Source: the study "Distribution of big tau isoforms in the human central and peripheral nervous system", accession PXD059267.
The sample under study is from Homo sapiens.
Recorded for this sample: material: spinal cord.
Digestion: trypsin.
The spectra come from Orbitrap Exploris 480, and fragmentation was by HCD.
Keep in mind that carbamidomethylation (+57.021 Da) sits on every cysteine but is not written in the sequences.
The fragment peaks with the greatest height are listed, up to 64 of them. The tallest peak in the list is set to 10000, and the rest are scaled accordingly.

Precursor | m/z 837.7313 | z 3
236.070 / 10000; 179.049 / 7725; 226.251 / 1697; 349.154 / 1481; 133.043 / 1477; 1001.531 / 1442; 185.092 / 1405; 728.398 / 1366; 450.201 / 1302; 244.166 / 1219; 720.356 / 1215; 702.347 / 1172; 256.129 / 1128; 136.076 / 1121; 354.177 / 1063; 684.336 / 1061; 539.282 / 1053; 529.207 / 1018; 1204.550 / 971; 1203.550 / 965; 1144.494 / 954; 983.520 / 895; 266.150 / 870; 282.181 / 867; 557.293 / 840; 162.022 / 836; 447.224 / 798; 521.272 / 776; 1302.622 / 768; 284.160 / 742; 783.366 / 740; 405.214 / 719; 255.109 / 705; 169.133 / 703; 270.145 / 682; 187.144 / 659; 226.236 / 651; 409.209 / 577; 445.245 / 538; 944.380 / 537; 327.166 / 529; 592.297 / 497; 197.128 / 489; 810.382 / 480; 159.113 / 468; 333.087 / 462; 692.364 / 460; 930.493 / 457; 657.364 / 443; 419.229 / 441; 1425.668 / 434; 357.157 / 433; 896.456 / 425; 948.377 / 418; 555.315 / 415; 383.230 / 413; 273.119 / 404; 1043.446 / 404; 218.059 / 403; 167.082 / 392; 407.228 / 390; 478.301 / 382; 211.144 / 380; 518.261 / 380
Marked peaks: {"179.049": "y1", "236.070": "y2", "349.154": "y3", "450.201": "y4", "557.293": "b6", "720.356": "b7", "930.493": "b9", "1001.531": "b10", "218.059": "y2-18", "185.092": "b2-18", "256.129": "b3-18", "539.282": "b6-18", "702.347": "b7-18", "983.520": "b10-18", "692.364": "a7", "169.133": "internal PV-28", "197.128": "internal PV", "211.144": "internal PL", "266.150": "internal PSV-18", "270.145": "internal TAP", "282.181": "internal PLA", "284.160": "internal PSV", "333.087": "internal CGD", "357.157": "internal PVC", "445.245": "internal YPLA", "447.224": "internal PSVY", "478.301": "internal PLAPV", "529.207": "internal PVCGD", "657.364": "internal PSVYPL", "133.043": "imm. C(cam)", "136.076": "imm. Y"}
Best hit: TTAPSVYPLAPVCGDTTGSSVTLGC
Confidence in the match: high
Next best: none found
Mods: only the fixed ones
Theoretical neutral mass: 2510.1669 Da
Precursor error: +2.1 ppm
Intensity explained: 65%
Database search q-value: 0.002
Termini: one end was not made by the enzyme